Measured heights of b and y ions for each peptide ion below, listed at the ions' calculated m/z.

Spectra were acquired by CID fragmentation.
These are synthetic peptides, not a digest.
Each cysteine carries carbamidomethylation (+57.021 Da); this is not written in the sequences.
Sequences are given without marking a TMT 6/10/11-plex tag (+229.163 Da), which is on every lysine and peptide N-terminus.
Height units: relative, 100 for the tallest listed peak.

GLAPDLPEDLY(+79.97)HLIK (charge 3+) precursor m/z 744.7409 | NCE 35
mass:245.18 i:3 ion:y(2)++
mass:287.19 i:5 ion:b(1)
mass:301.73 i:4 ion:y(3)++
mass:370.26 i:10 ion:y(4)++
mass:376.28 i:86 ion:y(1)
mass:400.28 i:11 ion:b(2)
mass:471.31 i:26 ion:b(3)
mass:489.36 i:85 ion:y(2)
mass:491.77 i:12 ion:y(5)++
mass:548.31 i:25 ion:y(6)++
mass:602.44 i:54 ion:y(3)
mass:605.83 i:47 ion:y(7)++
mass:670.35 i:19 ion:y(8)++
mass:683.39 i:92 ion:b(5)
mass:718.87 i:100 ion:y(9)++
mass:739.50 i:7 ion:y(4)
mass:775.42 i:80 ion:y(10)++
mass:796.48 i:55 ion:b(6)
mass:815.89 i:61 ion:b(12)++
mass:832.93 i:18 ion:y(11)++
mass:872.43 i:58 ion:b(13)++
mass:881.45 i:24 ion:y(12)++
mass:893.53 i:6 ion:b(7)
mass:916.97 i:17 ion:y(13)++
mass:928.97 i:23 ion:b(14)++
mass:973.52 i:2 ion:y(14)++
mass:982.53 i:12 ion:y(5)
mass:1022.57 i:17 ion:b(8)
mass:1095.62 i:4 ion:y(6)
mass:1137.60 i:17 ion:b(9)
mass:1210.64 i:3 ion:y(7)
mass:1250.68 i:10 ion:b(10)
mass:1339.69 i:1 ion:y(8)
mass:1436.74 i:2 ion:y(9)
mass:1493.71 i:11 ion:b(11)

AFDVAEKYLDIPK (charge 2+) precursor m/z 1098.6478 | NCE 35
mass:376.28 i:31 ion:y(1)
mass:448.28 i:4 ion:b(2)
mass:473.33 i:81 ion:y(2)
mass:489.30 i:1 ion:y(6)++
mass:563.30 i:39 ion:b(3)
mass:586.41 i:64 ion:y(3)
mass:610.36 i:2 ion:b(7)++
mass:662.37 i:12 ion:b(4)
mass:667.93 i:7 ion:y(7)++
mass:691.89 i:5 ion:b(8)++
mass:701.44 i:9 ion:y(4)
mass:732.45 i:3 ion:y(8)++
mass:733.41 i:9 ion:b(5)
mass:748.43 i:4 ion:b(9)++
mass:767.97 i:2 ion:y(9)++
mass:805.95 i:80 ion:b(10)++
mass:814.52 i:7 ion:y(5)
mass:817.50 i:39 ion:y(10)++
mass:862.45 i:29 ion:b(6)
mass:875.01 i:2 ion:y(11)++
mass:911.01 i:6 ion:b(12)++
mass:948.55 i:7 ion:y(12)++
mass:977.59 i:11 ion:y(6)
mass:1219.71 i:14 ion:b(7)
mass:1334.84 i:10 ion:y(7)
mass:1382.77 i:12 ion:b(8)
mass:1463.89 i:4 ion:y(8)
mass:1495.86 i:14 ion:b(9)
mass:1534.92 i:7 ion:y(9)
mass:1610.88 i:100 ion:b(10)
mass:1633.99 i:9 ion:y(10)
mass:1723.97 i:36 ion:b(11)
mass:1749.02 i:2 ion:y(11)
mass:1821.02 i:1 ion:b(12)